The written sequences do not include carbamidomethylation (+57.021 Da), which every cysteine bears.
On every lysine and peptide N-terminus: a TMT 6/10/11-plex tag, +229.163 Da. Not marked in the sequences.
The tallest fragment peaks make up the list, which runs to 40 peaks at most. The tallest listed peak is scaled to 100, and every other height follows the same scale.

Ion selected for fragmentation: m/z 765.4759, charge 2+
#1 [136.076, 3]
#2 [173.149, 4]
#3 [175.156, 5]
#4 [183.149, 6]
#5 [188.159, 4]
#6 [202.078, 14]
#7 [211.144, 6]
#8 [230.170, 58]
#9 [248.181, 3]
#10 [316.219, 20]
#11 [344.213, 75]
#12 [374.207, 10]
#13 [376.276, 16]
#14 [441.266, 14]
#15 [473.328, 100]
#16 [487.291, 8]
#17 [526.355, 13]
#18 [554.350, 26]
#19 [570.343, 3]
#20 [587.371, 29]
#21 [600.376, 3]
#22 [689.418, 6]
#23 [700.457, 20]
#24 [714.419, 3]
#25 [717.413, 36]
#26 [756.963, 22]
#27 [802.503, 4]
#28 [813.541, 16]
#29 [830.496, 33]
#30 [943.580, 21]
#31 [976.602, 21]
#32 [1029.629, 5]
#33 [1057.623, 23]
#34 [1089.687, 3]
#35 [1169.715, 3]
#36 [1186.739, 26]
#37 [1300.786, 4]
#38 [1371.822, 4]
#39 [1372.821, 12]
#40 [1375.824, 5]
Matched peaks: 376.28 (y(1) +K); 473.33 (y(2) +P); 587.37 (y(3) +N); 700.46 (y(4) +L); 813.54 (y(5) +L); 976.60 (y(6) +Y); 1089.69 (y(7) +I); 1186.74 (y(8) +P); 344.21 (b(1) +N); 441.27 (b(2) +P); 554.35 (b(3) +I); 717.41 (b(4) +Y); 830.50 (b(5) +L); 943.58 (b(6) +L); 1057.62 (b(7) +N); 570.34 (y(3)-NH3); 1169.72 (y(8)-NH3); 316.22 (a(1)); 526.36 (a(3)); 689.42 (a(4)); 802.50 (a(5)); 1029.63 (a(7)); 756.96 (parent-NH3 2+); 183.15 (internal PI-CO); 211.14 (internal PI); 374.21 (internal PIY); 487.29 (internal PIYL); 600.38 (internal PIYLL); 714.42 (internal PIYLLN); 136.08 (immonium Y); 230.17 (whole tag)
Peptide matches:
  NPIYLLNPK - 99%
Mods: only the fixed ones; Monoisotopic mass: 1528.9383 Da; Precursor error: -0.7 ppm; Explained intensity: 92%; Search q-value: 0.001; Residues whose order the peaks leave open: none

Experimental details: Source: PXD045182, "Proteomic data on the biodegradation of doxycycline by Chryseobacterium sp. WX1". The sample was prepared from Chryseobacterium sp. P567. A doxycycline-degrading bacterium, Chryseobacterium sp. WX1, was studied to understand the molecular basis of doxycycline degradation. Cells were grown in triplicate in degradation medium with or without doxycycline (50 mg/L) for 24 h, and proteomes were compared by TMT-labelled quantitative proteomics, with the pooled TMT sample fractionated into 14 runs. Experimental condition: strain: WX1; material: cells; time: 24 h; medium: doxycycline degradation medium. Digestion was done with trypsin. Instrument = Orbitrap Exploris 480; fragmentation = HCD.